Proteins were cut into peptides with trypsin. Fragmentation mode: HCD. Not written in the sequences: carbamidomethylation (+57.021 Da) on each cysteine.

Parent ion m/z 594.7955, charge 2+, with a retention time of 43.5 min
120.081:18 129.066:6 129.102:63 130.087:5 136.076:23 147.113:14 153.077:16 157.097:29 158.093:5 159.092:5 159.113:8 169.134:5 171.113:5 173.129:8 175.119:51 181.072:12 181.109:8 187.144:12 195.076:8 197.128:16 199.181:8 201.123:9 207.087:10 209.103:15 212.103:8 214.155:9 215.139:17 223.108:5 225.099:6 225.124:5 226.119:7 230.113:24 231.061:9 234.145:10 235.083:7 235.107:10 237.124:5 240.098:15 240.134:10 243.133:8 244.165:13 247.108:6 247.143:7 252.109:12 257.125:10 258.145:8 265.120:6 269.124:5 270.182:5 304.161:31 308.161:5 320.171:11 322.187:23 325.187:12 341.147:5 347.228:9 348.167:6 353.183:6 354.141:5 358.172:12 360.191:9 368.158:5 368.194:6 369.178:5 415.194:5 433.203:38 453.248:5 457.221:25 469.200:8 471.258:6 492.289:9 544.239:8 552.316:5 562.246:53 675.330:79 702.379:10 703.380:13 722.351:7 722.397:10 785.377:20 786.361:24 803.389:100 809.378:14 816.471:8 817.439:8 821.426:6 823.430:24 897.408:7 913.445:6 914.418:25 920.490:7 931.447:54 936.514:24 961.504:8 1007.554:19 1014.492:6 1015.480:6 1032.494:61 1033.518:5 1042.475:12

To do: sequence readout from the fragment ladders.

The precursor is at m/z 594.7955, its charge is 2+, and its neutral mass is 1187.576 Da.

We read the y series from the C-terminus, starting from water plus a proton (19.018):
y1 175.119: +156.101 = R
y2 304.161: +129.042 = E
y3 433.203: +129.042 = E
y4 562.246: +129.043 = E
y5 675.330: +113.084 = L/I
y6 803.389: +128.059 = Q
y7 931.447: +128.058 = Q
y8 1032.494: +101.047 = T
Step from the final y ion to the whole peptide (MH+): 156.09 = perhaps R, or G + V (order unknown)

b-ion ladder, read starting at the N-terminus, from a single proton (1.007):
b? 157.097: +156.090 = perhaps R, or G + V (order unknown)
b? 258.145: +101.048 = T

Putting the steps together: (156.090 Da)TQQLEEER. This is not a full sequence. Mass does not tell L from I, so L stands for either.

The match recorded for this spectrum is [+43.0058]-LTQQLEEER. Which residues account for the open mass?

[+43.0058]-L accounts for the 156.090 gap (calc. 156.090).
Calculated mass 1187.578 Da; observed 1187.576 Da.

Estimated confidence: 99%
Peak assignments:
y1 175.119
y2 304.161
y3 433.203
y4 562.246
y5 675.330
y6 803.389
y7 931.447
y8 1032.494
b1 157.097
b2 258.145
y1-NH3 158.093
y3-H2O 415.194
y4-H2O 544.239
y6-H2O 785.377
y6-NH3 786.361
y7-H2O 913.445
y7-NH3 914.418
y7-H2O(2+) 457.221
b2-H2O 240.134
b3-H2O 368.194
b3-NH3 369.178
a1 129.102
internal TQ-H2O 212.103
internal LE-CO 215.139
internal LE-H2O 225.124
internal TQ 230.113
internal LE 243.133
internal QQ 257.125
internal TQQ 358.172
internal TQQL 471.258